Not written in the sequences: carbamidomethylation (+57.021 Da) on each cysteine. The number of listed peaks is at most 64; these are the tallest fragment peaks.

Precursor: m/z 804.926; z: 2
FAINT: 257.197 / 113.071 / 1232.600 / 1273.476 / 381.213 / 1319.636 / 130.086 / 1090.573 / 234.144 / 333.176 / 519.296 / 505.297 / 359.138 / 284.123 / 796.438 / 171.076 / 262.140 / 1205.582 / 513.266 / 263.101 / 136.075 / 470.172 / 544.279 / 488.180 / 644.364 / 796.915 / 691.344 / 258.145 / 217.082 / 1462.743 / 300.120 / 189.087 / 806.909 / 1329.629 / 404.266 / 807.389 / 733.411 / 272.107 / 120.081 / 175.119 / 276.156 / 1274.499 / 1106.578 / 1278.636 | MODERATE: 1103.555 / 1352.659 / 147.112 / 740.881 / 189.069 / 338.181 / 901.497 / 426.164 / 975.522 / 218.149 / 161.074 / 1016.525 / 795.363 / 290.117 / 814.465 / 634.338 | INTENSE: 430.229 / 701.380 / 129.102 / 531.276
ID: KKFDDELVESSLAK - 99%
Modifications: none; Molecular formula: C71H117N17O25; Explained intensity: 28%; Bonds covered: 10 of 13; Residues the ladder does not order: D5-L7
Annotation: 120.081 (immonium F) | 129.102 (y1-H2O) | 130.086 (y1-NH3) | 147.112 (y1) | 218.149 (y2) | 257.197 (b2) | 404.266 (b3) | 505.297 (y5) | 519.296 (b4) | 544.279 (b9-NH3 2+) | 634.338 (y6) | 733.411 (y7) | 740.881 (y13 2+) | 975.522 (b8) | 1090.573 (y10) | 1205.582 (y11) | 1278.636 (b11) | 1352.659 (y12) | 1462.743 (b13)

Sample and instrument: Species of origin: Homo sapiens. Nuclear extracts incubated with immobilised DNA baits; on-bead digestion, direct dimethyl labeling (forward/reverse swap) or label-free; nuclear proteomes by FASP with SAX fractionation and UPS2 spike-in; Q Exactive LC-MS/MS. Recorded for this sample: strain: K562; treatment: none (nuclear proteome); extract: nuclear extract, FASP digest; method: label-free, SAX fractionation; fraction: SAX pH 8. The protease here was trypsin. Fragmentation type: HCD.